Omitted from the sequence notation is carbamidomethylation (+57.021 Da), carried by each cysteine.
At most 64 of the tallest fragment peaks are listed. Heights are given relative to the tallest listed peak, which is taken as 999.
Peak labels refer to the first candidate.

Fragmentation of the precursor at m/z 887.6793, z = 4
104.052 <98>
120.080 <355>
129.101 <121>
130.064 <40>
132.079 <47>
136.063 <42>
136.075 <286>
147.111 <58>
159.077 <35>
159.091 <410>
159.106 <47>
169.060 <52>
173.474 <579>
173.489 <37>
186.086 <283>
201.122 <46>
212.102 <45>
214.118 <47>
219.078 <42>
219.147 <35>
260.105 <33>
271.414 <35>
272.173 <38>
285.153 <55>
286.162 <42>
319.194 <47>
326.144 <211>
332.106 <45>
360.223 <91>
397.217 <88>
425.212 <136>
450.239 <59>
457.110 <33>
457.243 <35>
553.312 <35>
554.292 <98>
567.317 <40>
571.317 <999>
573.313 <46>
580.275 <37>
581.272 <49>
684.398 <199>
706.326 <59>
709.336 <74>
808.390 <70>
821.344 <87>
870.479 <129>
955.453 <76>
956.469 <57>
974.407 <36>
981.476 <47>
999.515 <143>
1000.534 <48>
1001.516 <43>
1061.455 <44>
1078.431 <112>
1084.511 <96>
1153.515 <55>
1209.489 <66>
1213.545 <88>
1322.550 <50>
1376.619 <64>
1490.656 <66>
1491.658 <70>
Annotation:
y1 147.111
y3 360.223
y5 571.317
y5²⁺ 286.162
y6 684.398
y7 870.479
y8 999.515
y16²⁺ 956.469
b2 219.078
b6 706.326
b7 821.344
b9 1078.431
b10 1209.489
b11 1322.550
b24³⁺ 955.453
y1-H2O 129.101
y4-NH3 457.243
y5-NH3 554.292
b3-H2O 332.106
b13-H2O 1490.656
b13-NH3 1491.658
LS internal 201.122
PN internal 212.102
NV internal 214.118
QM internal 260.105
PNN internal 326.144
PNNV internal 425.212
immonium M 104.052
immonium F 120.080
immonium Y 136.075
immonium W 159.091
Sequence: MSMKEVDEQMLSVQSKNSSYFVEWIPNNVK
How sure: fairly high
Mods: none | Elemental formula: C155H243N39O50S3 | Monoisotopic mass: 3546.6833 Da | Matched intensity: 64% | Organism: Homo sapiens | Neutral mass: 3546.688 Da | Order not shown by the fragments: M1-S2, M3-V6, E8-Q9, S12-Q14, S15-V22, P26-N27, N28-V29

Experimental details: The sample derives from Homo sapiens. Sample details: material: brain, frontal cortex; hemisphere: left; extract: TiO2 phosphopeptide enrichment. For digestion, trypsin was used. Note that the data were acquired on Orbitrap Fusion with HCD fragmentation.